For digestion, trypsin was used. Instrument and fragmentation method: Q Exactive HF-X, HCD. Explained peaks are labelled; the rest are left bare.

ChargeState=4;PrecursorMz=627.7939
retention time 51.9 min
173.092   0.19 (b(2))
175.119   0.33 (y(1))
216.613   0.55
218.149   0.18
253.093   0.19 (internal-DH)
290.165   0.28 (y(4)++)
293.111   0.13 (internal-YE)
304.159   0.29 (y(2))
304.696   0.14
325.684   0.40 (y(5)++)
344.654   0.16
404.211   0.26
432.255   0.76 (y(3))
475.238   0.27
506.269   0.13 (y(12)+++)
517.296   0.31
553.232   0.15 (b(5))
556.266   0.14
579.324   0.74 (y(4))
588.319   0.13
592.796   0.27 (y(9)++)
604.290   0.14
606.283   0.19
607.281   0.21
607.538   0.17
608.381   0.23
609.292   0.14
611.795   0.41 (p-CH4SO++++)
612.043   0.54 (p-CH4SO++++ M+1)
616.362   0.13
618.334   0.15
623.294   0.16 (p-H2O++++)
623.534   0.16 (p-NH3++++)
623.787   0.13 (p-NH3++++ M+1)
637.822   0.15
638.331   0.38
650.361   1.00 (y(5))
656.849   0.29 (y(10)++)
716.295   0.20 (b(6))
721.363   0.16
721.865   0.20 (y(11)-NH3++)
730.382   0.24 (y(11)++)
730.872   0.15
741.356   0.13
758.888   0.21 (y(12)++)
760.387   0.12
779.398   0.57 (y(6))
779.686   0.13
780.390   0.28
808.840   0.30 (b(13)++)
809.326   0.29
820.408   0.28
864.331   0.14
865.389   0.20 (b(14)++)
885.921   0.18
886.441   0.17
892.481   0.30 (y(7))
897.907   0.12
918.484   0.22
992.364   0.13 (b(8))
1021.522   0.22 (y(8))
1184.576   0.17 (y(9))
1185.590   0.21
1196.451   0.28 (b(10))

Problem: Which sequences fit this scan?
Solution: TADHQYM(+15.99)EGFKYELEAFKER
Assignment confidence: 0.99
Lower-ranked matches: none found

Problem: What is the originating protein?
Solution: Hsp90 co-chaperone Cdc37 (Cdc37, Q61081), residues 244 to 263.

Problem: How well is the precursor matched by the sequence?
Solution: Calculated m/z: 627.7930; error: +1.5 ppm.

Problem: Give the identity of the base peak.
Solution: The identity of the m/z 650.361 peak is y(5): the last 5 residues (AFKER), charge 1+.

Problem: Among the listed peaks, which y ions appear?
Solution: y1, y2, y3, y4, y5, y6, y7, y8, y9, y10, y11 and y12.